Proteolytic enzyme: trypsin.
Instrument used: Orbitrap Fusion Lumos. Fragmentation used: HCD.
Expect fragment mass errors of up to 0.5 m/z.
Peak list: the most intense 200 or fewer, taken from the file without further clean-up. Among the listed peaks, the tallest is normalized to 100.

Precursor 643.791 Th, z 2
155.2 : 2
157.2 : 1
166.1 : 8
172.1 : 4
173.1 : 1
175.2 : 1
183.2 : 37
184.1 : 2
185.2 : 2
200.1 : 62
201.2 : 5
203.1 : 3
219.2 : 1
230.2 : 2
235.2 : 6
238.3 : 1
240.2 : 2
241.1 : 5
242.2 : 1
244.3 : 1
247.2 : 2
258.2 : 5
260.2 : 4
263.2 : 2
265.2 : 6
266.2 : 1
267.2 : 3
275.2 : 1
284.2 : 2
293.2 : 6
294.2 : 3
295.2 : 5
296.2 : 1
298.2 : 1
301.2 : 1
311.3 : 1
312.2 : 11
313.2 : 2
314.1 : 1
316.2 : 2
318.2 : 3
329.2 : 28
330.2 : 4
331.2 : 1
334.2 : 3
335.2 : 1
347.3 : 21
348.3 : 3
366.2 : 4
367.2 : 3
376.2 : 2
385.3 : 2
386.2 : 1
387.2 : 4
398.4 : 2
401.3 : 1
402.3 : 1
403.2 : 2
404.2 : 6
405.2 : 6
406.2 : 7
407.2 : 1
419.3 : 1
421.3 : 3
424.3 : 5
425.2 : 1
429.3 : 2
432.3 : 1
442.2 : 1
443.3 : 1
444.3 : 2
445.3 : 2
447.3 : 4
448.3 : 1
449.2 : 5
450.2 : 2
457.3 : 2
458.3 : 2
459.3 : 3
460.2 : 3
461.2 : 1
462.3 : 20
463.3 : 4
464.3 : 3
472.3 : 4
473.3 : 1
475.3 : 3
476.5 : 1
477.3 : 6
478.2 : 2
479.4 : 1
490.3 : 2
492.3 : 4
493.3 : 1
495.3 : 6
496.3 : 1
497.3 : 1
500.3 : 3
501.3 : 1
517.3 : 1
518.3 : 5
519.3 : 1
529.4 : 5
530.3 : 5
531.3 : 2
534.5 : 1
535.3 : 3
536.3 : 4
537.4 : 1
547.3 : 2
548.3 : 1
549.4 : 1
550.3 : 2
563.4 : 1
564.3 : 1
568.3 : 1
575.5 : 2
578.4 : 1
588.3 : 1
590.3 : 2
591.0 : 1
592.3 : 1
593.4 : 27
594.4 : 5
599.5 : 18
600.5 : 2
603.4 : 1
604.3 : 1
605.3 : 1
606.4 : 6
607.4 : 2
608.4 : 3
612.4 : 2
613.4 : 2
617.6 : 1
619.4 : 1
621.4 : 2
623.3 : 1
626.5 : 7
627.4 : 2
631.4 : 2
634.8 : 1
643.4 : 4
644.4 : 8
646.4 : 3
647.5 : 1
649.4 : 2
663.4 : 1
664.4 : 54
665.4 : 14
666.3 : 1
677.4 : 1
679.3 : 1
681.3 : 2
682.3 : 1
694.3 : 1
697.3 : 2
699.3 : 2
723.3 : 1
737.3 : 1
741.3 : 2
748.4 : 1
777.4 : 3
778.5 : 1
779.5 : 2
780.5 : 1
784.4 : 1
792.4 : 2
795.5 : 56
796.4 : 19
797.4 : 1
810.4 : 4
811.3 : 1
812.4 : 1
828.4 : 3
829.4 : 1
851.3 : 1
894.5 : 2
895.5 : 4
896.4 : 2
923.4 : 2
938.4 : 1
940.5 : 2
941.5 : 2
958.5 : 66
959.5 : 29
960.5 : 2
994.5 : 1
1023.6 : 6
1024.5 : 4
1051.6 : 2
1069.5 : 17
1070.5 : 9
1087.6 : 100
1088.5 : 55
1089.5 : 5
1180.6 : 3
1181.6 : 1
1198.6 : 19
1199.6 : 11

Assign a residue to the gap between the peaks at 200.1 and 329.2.
The residue mass of glutamate (E) is 129.0, which matches the gap of 129.1.

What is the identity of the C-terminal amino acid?
Lysine, written K.

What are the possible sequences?
AQEYMAMDSLK
Conf.: confident, 99%
Not ruled out: none close

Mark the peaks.
a2 172.1, b2-NH3 183.2, b2 200.1, y2 260.2, b3-NH3 312.2, b3 329.2, y3 347.3, y4-H2O 444.3, y4 462.3, y4 isotope 463.3, b4-NH3 475.3, b4-NH3 isotope 476.5, b4 492.3, b4 isotope 493.3, y5 593.4, y5 isotope 594.4, y10-H2O 2+ 599.5, b5-NH3 606.4, b5-NH3 isotope 607.4, y6-H2O 646.4, y6-H2O isotope 647.5, y6 664.4, y6 isotope 665.4, y7-H2O 777.4, y7 795.5, y7 isotope 796.4, y8 958.5, y8 isotope 959.5, y9-H2O 1069.5, y9 1087.6, y9 isotope 1088.5, y10-NH3 1198.6, y10-NH3 isotope 1199.6

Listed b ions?
b2, b3 and b4.

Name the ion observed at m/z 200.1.
m/z 200.1 represents b2, namely the first 2 residues (AQ), charge 1+.

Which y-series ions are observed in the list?
y2, y3, y4, y5, y6, y7, y8 and y9.

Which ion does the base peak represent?
That peak, m/z 1087.6, is y9: the last 9 residues (EYMAMDSLK), charge 1+.